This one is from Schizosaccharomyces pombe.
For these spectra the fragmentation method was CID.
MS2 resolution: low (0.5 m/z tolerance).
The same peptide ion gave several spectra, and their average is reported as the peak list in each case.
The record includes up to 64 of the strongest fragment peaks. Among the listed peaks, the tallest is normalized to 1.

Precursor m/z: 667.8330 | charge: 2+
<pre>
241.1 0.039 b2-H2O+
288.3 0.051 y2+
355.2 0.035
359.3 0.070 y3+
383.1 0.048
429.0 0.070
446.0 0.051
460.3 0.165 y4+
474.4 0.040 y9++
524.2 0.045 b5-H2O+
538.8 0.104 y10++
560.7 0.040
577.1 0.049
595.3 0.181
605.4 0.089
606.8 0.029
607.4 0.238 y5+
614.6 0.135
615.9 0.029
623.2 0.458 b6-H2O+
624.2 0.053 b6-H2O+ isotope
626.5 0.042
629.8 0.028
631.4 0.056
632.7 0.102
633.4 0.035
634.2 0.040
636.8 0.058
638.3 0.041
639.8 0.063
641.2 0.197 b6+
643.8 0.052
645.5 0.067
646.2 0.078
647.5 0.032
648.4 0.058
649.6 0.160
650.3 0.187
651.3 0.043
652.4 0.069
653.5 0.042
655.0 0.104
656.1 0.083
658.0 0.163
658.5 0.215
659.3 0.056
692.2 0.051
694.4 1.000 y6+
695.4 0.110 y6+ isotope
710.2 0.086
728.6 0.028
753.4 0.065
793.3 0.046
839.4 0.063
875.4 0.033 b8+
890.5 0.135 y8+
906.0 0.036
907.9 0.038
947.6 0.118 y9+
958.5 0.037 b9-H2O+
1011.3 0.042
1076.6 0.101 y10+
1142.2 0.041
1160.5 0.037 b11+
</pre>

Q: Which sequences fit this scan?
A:
* EEEGPVSFTALR	0.99

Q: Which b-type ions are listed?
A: b6, b8 and b11.

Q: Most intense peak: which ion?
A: The peak at m/z 694.4 comes from y6+, that is, the last 6 residues (SFTALR), charge 1+.

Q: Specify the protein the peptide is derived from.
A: Actin-related protein 2/3 complex subunit 1 (arc1, P78774), residues 310 to 321.